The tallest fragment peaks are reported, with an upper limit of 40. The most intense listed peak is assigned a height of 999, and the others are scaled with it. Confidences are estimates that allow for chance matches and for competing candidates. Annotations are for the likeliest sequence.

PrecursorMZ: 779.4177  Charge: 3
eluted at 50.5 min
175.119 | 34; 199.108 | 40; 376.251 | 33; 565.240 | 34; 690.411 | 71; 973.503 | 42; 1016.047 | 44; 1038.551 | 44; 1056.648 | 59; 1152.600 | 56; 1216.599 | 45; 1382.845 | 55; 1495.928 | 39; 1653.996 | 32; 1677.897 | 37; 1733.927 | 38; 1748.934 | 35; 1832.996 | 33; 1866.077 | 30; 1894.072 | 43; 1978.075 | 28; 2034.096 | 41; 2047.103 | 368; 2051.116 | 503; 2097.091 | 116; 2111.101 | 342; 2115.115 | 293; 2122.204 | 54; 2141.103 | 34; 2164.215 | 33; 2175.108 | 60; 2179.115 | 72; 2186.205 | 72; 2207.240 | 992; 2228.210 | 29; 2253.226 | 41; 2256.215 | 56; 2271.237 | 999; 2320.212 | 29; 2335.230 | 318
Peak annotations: y1 = 175.119, b1 = 376.251, b5 = 690.411, b8 = 1056.648, y12-CH4SO = 1216.599, b17-CH4SO = 1894.072
Proposed sequence: [TMTpro]-AVSGAPLRPGTVLGTM[Oxidation]EM[Oxidation]GR (60%)
Observed mass: 2335.231 Da

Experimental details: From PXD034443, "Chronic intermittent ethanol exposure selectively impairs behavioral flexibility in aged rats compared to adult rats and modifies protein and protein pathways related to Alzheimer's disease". Sample organism: Rattus norvegicus. Experimental condition: material: hippocampus; time: aged (70 weeks old at start); tmt mix: ethanol gavage and water gavage rats; fraction: 6. Cleaved with trypsin. What were the spectra measured on? Q Exactive HF.